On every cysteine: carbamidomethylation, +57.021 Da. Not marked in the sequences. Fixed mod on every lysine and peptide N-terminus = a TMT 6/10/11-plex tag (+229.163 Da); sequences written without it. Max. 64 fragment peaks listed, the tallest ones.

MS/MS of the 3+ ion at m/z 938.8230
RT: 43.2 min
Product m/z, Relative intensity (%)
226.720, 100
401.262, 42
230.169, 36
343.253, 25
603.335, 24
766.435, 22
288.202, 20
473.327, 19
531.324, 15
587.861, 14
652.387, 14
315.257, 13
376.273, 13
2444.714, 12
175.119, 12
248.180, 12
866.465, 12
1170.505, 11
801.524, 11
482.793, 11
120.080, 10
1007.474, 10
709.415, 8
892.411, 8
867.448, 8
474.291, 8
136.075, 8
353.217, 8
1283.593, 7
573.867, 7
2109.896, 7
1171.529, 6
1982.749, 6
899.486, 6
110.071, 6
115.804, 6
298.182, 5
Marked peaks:
136.075: Imm-Y
175.119: y1
230.169: cleaved tag
288.202: y2
401.262: b3++
474.291: b4-NH3++
482.793: b4++
531.324: b5++
587.861: b6++
652.387: b7++
766.435: b9++
801.524: b3
892.411: y7
1170.505: y9
1283.593: y10
Likeliest peptide: KVDYPLELDIYDLCSEDLR
Posterior probability: 99%
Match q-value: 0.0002; Observed mass: 2813.447 Da; Residues whose order the peaks leave open: K1-D3, L8-D9, Y11-D12, L13-D17

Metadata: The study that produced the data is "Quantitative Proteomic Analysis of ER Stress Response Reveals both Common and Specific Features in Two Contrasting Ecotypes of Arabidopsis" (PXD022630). The specimen is from Arabidopsis thaliana. Sample conditions: material: whole seedlings. Digestion protease: trypsin. Instrument: Q Exactive (fragmentation by HCD).